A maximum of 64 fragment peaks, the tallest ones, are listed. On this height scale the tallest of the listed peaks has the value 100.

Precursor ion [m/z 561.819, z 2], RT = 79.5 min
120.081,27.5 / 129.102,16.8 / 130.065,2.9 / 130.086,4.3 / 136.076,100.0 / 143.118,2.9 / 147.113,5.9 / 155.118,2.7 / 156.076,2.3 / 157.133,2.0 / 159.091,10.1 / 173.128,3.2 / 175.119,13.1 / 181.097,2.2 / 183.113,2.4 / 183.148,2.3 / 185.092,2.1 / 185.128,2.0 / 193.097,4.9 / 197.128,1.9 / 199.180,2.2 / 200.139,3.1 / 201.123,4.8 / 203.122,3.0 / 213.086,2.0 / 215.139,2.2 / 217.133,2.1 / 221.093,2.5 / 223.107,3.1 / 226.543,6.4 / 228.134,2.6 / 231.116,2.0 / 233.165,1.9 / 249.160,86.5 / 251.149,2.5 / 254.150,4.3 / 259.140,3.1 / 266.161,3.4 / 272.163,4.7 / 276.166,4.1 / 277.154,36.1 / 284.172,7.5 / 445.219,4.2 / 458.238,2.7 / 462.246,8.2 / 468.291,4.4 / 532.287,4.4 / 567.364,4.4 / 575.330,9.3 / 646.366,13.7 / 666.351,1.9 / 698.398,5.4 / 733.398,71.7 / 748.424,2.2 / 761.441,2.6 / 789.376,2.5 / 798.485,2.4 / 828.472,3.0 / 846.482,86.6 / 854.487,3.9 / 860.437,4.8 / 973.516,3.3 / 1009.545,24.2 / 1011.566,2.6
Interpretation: IYISALWTR
ID confidence: 0.99
Lower-ranked matches: n/a
Elemental formula: C54H83N13O13 | Calculated mass: 1121.6233 Da | Bonds covered: 8 of 8 | From protein: Flavoprotein (Ferpe_0432, H9UAM9) | Taxon: Fervidobacterium pennivorans | Residues the ladder does not order: none
Matched peaks: 136.076 immonium Y, 157.133 AL-CO internal, 159.091 immonium W, 173.128 IS-CO internal, 175.119 y1+, 183.113 IS-H2O internal, 185.128 AL internal, 201.123 IS internal, 249.160 a2+, 254.150 ISA-H2O internal, 272.163 ISA internal, 276.166 y2+, 277.154 b2+, 445.219 y3-NH3+, 458.238 SALW internal, 462.246 y3+, 575.330 y4+, 646.366 y5+, 733.398 y6+, 828.472 y7-H2O+, 846.482 y7+, 1009.545 y8+

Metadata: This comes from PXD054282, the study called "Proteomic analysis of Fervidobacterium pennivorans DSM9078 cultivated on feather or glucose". The material is from Fervidobacterium pennivorans DSM 9078. Sample details: strain: DSM 9078; genome: CP003260. Peptides were generated by digestion with trypsin. For these measurements the instrument was Orbitrap Exploris 480.